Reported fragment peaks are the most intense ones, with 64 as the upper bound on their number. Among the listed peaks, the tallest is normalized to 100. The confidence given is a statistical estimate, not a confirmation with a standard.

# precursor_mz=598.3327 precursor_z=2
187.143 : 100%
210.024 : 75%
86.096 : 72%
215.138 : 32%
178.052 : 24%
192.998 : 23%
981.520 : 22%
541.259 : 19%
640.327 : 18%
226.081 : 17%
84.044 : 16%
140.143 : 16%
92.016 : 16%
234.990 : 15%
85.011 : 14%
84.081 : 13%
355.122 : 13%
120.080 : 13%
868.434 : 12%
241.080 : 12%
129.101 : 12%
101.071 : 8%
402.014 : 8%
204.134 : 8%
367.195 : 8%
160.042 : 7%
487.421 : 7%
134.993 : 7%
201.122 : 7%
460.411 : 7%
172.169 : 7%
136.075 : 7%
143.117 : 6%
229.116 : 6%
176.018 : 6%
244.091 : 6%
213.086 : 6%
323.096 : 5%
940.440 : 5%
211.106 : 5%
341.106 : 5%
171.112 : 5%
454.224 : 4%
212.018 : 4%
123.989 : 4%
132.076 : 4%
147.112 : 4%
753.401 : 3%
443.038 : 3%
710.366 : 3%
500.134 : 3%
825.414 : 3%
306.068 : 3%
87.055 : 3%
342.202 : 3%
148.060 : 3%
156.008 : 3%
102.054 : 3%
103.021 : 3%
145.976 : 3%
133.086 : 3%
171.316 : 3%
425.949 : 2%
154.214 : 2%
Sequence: TLLDIVSSYGK
Match probability: 0.99
PTMs: none
Formula: C54H90N12O18
Intensity explained: 46%
Backbone bonds with an ion: 9 of 10
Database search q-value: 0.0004
Protein: Beta-hexosaminidase subunit alpha (HEXA, P06865)
Taxon: Homo sapiens
Cleavage: one end was not made by the enzyme
Residues whose order the peaks leave open: T1-L2
Assignments:
187.143 : 100% = a(2)
210.024 : 75% = none
86.096 : 72% = immonium L/I
215.138 : 32% = b(2)
178.052 : 24% = none
192.998 : 23% = none
981.520 : 22% = y(9)
541.259 : 19% = y(5)
640.327 : 18% = y(6)
226.081 : 17% = none
84.044 : 16% = none
140.143 : 16% = none
92.016 : 16% = none
234.990 : 15% = none
85.011 : 14% = none
84.081 : 13% = immonium K-NH3
355.122 : 13% = none
120.080 : 13% = none
868.434 : 12% = y(8)
241.080 : 12% = none
129.101 : 12% = y(1)-H2O
101.071 : 8% = none
402.014 : 8% = none
204.134 : 8% = y(2)
367.195 : 8% = y(3)
160.042 : 7% = none
487.421 : 7% = none
134.993 : 7% = none
201.122 : 7% = int LD-CO
460.411 : 7% = none
172.169 : 7% = none
136.075 : 7% = immonium Y
143.117 : 6% = none
229.116 : 6% = int LD
176.018 : 6% = none
244.091 : 6% = none
213.086 : 6% = none
323.096 : 5% = none
940.440 : 5% = none
211.106 : 5% = none
341.106 : 5% = none
171.112 : 5% = none
454.224 : 4% = y(4)
212.018 : 4% = none
123.989 : 4% = none
132.076 : 4% = none
147.112 : 4% = y(1)
753.401 : 3% = y(7)
443.038 : 3% = none
710.366 : 3% = none
500.134 : 3% = none
825.414 : 3% = none
306.068 : 3% = none
87.055 : 3% = none
342.202 : 3% = int LLD
148.060 : 3% = none
156.008 : 3% = none
102.054 : 3% = none
103.021 : 3% = none
145.976 : 3% = none
133.086 : 3% = none
171.316 : 3% = none
425.949 : 2% = none
154.214 : 2% = none

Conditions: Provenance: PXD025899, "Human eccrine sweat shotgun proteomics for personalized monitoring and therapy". The sample derives from Homo sapiens. Sample details: material: eccrine sweat; clinical group: healthy. Enzyme: trypsin. The peptides were measured on Q Exactive Plus. The peak lists were processed by MaxQuant, which moves fragments of known charge to their 1+ m/z.